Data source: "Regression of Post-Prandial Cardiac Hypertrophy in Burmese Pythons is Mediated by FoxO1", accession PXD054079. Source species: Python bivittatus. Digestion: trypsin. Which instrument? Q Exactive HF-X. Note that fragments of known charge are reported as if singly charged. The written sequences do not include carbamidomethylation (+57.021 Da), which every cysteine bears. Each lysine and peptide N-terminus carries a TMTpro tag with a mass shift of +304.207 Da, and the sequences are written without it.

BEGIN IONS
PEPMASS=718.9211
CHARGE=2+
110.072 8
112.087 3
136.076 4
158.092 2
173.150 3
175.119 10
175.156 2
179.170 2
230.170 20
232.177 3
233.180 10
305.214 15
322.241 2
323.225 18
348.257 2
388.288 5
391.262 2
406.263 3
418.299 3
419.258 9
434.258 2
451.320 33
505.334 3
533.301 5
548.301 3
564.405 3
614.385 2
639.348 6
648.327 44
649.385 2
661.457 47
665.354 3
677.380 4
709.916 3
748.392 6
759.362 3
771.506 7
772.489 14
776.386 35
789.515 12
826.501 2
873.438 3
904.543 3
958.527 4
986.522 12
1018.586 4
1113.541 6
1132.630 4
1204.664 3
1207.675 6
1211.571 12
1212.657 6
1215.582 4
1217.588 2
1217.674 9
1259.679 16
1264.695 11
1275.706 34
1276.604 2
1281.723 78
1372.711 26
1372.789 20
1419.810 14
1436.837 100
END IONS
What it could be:
1) NNDQPLK 0.99
Theoretical neutral mass: 1435.8280 Da; Intensity explained: 49%; Bond coverage: 6 of 6; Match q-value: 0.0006; Observed mass: 1435.828 Da; Residues the ladder does not order: none
What each peak is:
  451.320 y1
  564.405 y2
  661.457 y3
  789.515 y4
  904.543 y5
  1018.586 y6
  419.258 b1
  533.301 b2
  648.327 b3
  776.386 b4
  873.438 b5
  986.522 b6
  771.506 y4-H2O
  772.489 y4-NH3
  759.362 b4-NH3
  391.262 a1
  748.392 a4
  958.527 a6
  709.916 prec-H2O(2+)
  1436.837 prec
  305.214 intact tag